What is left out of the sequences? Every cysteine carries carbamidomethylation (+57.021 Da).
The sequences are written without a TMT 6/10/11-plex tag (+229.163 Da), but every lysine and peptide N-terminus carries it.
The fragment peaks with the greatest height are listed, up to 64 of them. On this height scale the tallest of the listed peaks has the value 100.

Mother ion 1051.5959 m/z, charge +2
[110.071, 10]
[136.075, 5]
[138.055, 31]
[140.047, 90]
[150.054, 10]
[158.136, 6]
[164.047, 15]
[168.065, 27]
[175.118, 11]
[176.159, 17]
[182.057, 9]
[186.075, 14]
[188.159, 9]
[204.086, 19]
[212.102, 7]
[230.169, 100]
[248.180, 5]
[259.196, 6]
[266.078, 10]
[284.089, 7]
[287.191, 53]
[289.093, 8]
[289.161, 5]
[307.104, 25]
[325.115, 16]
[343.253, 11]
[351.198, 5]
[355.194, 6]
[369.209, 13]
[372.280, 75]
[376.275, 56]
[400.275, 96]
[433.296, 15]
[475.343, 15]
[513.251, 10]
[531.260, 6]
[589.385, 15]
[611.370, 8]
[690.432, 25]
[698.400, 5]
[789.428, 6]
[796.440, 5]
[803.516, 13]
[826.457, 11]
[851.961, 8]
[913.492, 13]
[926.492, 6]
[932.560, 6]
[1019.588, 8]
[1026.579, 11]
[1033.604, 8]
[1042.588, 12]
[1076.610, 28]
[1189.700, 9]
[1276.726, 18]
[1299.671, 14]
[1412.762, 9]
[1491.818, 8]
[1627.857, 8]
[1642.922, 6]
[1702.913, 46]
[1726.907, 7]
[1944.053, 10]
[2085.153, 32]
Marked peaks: y1 = 376.275, y2 = 475.343, y3 = 589.385, y4 = 690.432, y5 = 803.516, y6 = 932.560, y7 = 1019.588, y8 = 1076.610, y9 = 1189.700, y10 = 1276.726, y12 = 1491.818, y14 = 1702.913, y14²⁺ = 851.961, b1 = 287.191, b2 = 400.275, b4 = 611.370, b5 = 698.400, b6 = 826.457, b7 = 913.492, b8 = 1026.579, b11 = 1299.671, b12 = 1412.762, b14 = 1627.857, b15 = 1726.907, a1 = 259.196, a2 = 372.280, precursor-H2O²⁺ = 1042.588, PN internal = 212.102, whole tag = 230.169
Peptide call: GIPNSQSLGSEITNVK
Posterior probability: 99%
PTMs: only the fixed ones | Elemental formula: C85[13C]8H158N22[15N]2O30 | Intensity explained: 59% | Cleavages seen: 14 of 15 | Protein match: Uncharacterized protein (NEMVEDRAFT_v1g207295, A7S5X4) | Taxon: Nematostella vectensis | Measured neutral mass: 2101.177 Da | Termini: one end was not made by the enzyme | Order not fixed by the main ion series: P3-N4

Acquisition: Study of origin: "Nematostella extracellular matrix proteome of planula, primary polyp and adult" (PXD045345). The sample was taken from Nematostella vectensis. Experimental condition: material: decellularized mesoglea (extracellular matrix). Digestion enzyme: trypsin. Run on Q Exactive.